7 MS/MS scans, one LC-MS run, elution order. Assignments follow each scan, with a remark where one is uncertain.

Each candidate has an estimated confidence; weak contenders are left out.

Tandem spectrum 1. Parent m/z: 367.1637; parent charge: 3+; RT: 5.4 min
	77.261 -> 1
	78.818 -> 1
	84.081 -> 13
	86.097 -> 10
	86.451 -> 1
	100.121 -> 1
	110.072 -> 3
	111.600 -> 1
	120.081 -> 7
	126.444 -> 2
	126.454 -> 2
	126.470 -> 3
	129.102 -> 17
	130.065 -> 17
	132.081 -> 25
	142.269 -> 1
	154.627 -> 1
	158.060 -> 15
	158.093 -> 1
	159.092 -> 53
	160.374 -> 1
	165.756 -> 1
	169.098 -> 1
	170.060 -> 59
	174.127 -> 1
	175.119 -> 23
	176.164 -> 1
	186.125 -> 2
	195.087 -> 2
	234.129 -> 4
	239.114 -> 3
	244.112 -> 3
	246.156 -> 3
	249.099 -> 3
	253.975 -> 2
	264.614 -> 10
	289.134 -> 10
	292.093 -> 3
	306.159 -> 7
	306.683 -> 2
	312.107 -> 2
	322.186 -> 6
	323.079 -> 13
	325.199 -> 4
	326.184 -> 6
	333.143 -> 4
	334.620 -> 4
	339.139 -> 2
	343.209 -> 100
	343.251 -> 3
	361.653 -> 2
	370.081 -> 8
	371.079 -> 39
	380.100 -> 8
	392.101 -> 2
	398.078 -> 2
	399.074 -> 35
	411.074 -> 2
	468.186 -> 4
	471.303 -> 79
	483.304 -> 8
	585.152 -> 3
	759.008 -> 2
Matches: no peptide assigned

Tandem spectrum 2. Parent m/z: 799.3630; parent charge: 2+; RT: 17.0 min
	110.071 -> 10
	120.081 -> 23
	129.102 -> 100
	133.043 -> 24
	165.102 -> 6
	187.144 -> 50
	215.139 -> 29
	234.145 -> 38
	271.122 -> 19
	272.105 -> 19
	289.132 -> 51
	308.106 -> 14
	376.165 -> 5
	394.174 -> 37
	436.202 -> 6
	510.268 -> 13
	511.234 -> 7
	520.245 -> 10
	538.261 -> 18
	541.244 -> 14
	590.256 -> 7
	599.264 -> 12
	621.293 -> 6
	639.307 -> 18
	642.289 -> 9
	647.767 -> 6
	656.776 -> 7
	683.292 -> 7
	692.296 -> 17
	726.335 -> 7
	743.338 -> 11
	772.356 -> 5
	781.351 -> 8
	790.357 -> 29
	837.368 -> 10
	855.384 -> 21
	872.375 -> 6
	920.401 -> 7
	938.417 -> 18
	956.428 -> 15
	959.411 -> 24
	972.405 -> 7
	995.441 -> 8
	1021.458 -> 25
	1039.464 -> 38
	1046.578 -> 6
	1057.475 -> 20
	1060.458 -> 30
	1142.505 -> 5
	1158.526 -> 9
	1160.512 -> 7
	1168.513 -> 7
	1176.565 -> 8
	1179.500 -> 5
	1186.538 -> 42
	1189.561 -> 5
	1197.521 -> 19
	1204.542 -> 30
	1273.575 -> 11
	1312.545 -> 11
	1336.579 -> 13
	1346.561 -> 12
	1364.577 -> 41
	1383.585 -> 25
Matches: unidentified

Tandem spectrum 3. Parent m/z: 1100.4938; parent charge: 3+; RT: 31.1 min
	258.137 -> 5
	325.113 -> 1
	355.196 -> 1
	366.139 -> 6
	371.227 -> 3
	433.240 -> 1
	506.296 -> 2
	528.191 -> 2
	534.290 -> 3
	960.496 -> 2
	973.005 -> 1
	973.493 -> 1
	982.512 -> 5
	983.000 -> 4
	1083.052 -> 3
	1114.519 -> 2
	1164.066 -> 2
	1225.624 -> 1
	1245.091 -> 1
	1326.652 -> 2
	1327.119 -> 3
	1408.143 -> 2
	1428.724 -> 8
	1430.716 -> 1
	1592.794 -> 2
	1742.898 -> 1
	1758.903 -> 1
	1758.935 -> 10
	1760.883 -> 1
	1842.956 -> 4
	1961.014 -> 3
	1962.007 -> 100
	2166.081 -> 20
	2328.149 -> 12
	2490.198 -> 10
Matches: unassigned

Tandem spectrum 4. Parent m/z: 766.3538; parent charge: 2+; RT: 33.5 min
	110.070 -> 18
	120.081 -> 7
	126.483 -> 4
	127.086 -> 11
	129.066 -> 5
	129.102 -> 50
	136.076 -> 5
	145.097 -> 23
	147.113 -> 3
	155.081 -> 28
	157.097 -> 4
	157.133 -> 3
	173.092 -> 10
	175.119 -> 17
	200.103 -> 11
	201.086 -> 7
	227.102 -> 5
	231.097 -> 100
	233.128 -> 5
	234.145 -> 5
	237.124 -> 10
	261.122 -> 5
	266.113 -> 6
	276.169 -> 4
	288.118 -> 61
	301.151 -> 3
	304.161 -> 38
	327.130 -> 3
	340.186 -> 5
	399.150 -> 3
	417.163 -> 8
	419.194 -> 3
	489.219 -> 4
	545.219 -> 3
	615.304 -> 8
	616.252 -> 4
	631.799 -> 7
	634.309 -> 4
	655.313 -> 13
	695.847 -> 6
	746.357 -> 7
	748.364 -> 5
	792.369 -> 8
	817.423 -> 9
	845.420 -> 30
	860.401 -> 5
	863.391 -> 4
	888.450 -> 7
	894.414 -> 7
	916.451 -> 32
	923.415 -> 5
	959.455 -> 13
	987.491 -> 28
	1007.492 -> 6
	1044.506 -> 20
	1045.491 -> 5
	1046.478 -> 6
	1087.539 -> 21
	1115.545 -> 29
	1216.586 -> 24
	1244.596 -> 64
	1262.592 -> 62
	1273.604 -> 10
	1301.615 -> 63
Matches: none found

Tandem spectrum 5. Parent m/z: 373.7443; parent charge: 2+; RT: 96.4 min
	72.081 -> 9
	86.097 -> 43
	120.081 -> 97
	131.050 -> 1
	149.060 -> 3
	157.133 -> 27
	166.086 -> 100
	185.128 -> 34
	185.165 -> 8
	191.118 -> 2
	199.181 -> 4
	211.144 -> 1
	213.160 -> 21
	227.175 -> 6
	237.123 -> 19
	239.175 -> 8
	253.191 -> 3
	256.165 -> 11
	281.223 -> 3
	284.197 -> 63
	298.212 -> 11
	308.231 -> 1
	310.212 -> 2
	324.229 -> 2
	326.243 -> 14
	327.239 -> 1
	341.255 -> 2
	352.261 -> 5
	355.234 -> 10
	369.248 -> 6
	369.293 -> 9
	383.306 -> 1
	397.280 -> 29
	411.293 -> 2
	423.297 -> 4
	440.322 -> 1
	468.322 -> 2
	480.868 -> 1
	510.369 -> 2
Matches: no reliable match

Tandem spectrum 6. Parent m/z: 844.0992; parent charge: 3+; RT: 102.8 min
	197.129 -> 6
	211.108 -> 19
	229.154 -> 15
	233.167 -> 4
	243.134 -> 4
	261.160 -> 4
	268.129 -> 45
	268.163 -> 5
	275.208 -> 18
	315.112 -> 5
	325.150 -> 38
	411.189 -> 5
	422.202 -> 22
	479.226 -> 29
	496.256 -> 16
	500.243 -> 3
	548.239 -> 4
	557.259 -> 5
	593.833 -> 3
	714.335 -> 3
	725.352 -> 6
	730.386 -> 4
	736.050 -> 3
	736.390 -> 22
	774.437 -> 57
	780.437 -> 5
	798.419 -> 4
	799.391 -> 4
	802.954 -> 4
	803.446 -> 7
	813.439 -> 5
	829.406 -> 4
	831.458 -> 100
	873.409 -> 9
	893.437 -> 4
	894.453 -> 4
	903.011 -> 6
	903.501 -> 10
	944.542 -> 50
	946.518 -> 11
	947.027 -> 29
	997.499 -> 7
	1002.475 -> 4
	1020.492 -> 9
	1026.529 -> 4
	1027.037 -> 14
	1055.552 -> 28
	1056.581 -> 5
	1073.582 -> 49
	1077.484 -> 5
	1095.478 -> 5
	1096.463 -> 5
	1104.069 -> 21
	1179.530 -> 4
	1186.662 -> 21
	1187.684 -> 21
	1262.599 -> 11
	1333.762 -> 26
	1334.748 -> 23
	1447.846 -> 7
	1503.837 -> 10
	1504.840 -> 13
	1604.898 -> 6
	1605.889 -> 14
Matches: no reliable match

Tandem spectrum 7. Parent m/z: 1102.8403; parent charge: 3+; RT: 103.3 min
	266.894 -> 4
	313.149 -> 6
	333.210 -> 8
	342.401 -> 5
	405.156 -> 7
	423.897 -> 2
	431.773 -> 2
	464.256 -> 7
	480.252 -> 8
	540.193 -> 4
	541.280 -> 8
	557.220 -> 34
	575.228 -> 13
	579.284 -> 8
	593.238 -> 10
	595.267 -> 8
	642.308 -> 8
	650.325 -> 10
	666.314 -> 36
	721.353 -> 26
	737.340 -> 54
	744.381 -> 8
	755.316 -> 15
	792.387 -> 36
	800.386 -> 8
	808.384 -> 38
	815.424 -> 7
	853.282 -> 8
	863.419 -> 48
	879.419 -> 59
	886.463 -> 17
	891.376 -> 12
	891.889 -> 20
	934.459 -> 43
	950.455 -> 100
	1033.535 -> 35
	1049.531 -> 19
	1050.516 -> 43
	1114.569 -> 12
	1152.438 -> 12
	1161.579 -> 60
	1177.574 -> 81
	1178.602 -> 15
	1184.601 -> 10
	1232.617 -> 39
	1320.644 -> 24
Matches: unknown

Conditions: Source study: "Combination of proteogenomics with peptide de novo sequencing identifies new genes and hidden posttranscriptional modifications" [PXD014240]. The sample was prepared from Sordaria macrospora. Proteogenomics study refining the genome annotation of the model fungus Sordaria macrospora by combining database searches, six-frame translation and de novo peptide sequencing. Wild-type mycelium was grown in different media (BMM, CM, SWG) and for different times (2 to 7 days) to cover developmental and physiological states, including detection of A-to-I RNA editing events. Experimental condition: strain: R19027 (wild type); genotype: wild type; genome: PRJNA391581; material: mycelium; time: 7 days; medium: BMM liquid medium; method: trypsin digestion, pH 8. The protein sample was treated with trypsin for digestion.